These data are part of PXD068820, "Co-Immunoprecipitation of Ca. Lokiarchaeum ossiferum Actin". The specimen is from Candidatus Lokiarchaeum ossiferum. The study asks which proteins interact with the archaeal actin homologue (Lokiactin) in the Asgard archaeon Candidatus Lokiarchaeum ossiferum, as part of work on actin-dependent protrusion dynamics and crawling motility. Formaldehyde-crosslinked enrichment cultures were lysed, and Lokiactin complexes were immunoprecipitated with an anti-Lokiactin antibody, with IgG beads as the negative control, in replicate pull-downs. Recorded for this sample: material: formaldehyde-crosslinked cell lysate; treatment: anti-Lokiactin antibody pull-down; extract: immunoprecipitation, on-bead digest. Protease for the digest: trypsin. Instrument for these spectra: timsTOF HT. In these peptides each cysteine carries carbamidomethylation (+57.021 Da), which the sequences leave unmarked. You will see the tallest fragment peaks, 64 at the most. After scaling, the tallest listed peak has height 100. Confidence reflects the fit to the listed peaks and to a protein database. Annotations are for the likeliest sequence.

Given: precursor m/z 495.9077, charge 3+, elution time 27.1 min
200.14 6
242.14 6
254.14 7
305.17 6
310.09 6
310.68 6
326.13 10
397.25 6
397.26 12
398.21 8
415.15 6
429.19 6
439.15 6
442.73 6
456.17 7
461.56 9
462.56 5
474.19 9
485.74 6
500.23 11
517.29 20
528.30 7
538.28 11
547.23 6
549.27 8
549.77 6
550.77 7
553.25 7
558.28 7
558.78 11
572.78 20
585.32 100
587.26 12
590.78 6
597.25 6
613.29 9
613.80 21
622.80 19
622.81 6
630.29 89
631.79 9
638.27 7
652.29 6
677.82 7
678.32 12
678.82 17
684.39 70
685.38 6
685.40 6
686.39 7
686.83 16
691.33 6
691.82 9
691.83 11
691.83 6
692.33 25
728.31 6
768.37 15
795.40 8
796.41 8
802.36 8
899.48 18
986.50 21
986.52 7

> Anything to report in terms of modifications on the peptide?
No reportable modification.

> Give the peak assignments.
y(3) +HLK (397.26), y(4) +M (528.30), y(5) +G (585.32), y(6) +V (684.39), y(8) +SQ (899.48), y(9) +S (986.50), y(10) 2+ +E (558.28), y(11) 2+ +E (622.80), y(12) 2+ +Q (686.83), b(4) (500.23), b(5) +S (587.26), b(7) +SQ (802.36), y(7)-NH3 2+ (398.21), y(10)-H2O 2+ (549.27), y(10)-NH3 2+ (549.77), y(11)-H2O 2+ (613.80), y(12)-H2O 2+ (677.82), y(12)-NH3 2+ (678.32), int. GMH (326.13), y(12)-NH3 2+ isotope (678.82)

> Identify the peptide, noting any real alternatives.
{"LQEESSQVGMHLK": 0.90}

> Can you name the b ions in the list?
b4, b5 and b7.

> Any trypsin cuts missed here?
Count: 0.

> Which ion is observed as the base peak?
m/z 585.32 = y(5); the last 5 residues (GMHLK), charge 1+.